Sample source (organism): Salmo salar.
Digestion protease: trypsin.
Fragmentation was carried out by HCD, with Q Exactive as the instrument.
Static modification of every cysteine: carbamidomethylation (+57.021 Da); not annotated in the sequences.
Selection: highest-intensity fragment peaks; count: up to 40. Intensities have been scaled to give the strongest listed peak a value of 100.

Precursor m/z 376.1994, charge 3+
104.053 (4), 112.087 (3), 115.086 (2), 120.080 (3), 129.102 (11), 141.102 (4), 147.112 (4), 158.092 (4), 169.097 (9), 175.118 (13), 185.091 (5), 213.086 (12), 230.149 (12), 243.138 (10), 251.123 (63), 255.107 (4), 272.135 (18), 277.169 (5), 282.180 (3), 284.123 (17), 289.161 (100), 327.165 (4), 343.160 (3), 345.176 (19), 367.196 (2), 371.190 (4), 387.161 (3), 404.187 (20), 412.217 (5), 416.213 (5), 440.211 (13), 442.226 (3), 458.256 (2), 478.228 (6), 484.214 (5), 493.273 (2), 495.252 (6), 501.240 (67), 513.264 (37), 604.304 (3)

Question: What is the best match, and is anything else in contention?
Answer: TKDPAIPDNR, near certain, 99%

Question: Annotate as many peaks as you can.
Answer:
175.118 y1
289.161 y2
404.187 y3
501.240 y4
251.123 y4(2+)
230.149 b2
345.176 b3
442.226 b4
513.264 b5
158.092 y1-NH3
272.135 y2-NH3
387.161 y3-NH3
484.214 y4-NH3
327.165 b3-H2O
495.252 b5-H2O
141.102 internal-PA-CO
169.097 internal-PA
185.091 internal-DP-CO
213.086 internal-DP
282.180 internal-PAI
284.123 internal-DPA
412.217 internal-KDPA
440.211 internal-IPDN
112.087 imm(R-NH3)

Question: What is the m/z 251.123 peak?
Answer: At m/z 251.123 the ion is y4(2+), which denotes the last 4 residues (PDNR), charge 2+.

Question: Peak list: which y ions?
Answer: y1, y2, y3 and y4.